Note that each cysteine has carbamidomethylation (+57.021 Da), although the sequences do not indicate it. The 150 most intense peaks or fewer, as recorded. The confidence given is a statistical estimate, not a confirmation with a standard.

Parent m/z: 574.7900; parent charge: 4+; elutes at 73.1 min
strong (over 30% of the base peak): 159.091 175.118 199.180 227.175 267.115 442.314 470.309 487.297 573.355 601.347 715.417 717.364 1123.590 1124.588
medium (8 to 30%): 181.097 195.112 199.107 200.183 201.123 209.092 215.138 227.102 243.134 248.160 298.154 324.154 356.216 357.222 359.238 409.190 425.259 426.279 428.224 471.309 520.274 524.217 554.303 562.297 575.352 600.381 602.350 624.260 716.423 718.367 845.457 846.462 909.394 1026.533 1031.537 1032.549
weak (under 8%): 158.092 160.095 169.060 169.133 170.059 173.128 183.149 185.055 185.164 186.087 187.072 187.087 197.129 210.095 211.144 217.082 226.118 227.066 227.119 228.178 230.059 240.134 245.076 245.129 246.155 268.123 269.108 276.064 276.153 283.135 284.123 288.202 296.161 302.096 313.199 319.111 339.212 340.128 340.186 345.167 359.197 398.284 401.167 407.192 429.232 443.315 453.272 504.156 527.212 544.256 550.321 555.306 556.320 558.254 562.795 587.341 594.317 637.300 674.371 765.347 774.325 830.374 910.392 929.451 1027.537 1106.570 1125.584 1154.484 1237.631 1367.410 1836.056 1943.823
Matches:
#1 ILEPPEGQDEGVWKYEHLR isolated at M+1 (fairly confident, 90%)
Elemental formula: C104H155N27O32; Calculated mass: 2294.1331 Da; Backbone bonds with an ion: 12 of 18; Taxon: Homo sapiens; Order not fixed by the main ion series: E6-E10, G11-V12
Matched peaks: 175.12: y1 | 288.20: y2 | 425.26: y3 | 554.30: y4 | 717.36: y5 | 845.46: y6 | 1031.54: y7 | 594.32: y9^2+ | 227.18: b2 | 356.22: b3 | 453.27: b4 | 550.32: b5 | 158.09: y1-NH3 | 199.18: a2 | 284.12: internal PEG | 302.10: internal DEG | 324.15: internal EPP | 340.19: internal LEP | 401.17: internal DEGV | 624.26: internal PPEGQD | 159.09: imm W | 160.10: imm W M+1 | 200.18: a2 M+1 | 228.18: b2 M+1 | 555.31: y4 M+1 | 718.37: y5 M+1 | 846.46: y6 M+1 | 1032.55: y7 M+1

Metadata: Sampled organism(s): Homo sapiens. The sample: material: cultured cells; fraction: HILIC fraction 11. The proteins were cleaved with trypsin. Fragment ions were generated by HCD.